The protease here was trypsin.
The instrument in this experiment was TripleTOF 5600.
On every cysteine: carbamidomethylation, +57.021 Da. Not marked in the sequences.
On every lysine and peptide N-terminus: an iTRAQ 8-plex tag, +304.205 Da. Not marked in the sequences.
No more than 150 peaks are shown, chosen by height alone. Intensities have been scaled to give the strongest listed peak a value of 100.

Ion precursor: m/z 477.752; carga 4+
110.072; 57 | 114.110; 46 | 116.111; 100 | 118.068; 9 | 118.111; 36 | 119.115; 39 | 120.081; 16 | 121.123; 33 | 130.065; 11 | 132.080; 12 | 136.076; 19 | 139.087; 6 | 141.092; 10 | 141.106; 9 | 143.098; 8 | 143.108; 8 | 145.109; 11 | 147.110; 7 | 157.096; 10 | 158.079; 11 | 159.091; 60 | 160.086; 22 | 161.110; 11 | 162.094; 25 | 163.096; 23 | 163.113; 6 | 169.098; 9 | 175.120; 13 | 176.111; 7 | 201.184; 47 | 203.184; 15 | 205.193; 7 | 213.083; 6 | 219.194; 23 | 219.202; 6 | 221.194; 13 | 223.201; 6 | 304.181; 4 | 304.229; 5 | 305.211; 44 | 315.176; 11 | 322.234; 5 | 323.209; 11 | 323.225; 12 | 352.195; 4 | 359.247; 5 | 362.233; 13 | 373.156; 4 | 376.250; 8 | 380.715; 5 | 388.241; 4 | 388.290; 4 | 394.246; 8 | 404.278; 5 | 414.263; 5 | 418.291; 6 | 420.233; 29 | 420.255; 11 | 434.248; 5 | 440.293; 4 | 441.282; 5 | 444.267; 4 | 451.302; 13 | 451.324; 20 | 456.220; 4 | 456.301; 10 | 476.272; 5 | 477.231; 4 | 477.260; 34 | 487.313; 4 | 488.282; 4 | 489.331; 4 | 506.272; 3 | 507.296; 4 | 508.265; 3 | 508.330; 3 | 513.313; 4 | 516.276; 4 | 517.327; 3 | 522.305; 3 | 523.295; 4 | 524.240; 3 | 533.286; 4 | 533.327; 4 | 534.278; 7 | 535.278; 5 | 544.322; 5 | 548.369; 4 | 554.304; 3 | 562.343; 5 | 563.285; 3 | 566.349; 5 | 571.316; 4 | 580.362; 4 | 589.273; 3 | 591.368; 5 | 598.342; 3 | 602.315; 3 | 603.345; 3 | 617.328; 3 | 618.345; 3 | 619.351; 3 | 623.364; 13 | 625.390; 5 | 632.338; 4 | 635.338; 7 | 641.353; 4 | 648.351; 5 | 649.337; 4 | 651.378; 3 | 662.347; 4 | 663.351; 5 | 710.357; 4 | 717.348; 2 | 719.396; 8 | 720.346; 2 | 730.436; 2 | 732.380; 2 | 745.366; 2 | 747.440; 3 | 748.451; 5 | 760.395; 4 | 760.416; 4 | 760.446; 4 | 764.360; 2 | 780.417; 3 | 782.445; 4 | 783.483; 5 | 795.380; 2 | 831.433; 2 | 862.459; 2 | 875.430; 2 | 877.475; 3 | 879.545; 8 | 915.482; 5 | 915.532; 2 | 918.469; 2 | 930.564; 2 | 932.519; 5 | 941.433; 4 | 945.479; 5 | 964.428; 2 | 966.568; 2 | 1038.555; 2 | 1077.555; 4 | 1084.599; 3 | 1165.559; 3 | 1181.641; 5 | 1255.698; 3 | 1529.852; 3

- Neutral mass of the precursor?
  1906.979 Da [(m/z − 1.00728) × 4].

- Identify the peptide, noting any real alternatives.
  DGWPAM(+15.99)GIHGDK
Conf.: 98%
Alternative assignments: none close

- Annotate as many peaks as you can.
    451.324 y1
  566.349 y2
  623.364 y3
  760.416 y4
  380.715 y4(2+)
  1077.555 y7
  420.233 b1
  663.351 b3
  760.395 b4
  831.433 b5
  1084.599 y8-CH4SO
  720.346 b11-H2O(2+)
  635.338 a3
  373.156 internal PAM(+15.99)G
  110.072 imm. H
  159.091 imm. W
  305.211 cleaved tag
  114.110 reporter ion
  116.111 reporter ion
  118.111 reporter ion
  119.115 reporter ion
  121.123 reporter ion

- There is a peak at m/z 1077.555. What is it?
  m/z: 1077.555 | Ion: y7 | Description: the last 7 residues (MGIHGDK), charge 1+

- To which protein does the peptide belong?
  Probable ATP-dependent RNA helicase DDX5 (DDX5, A0ABI7ZW51), residues 379 to 390.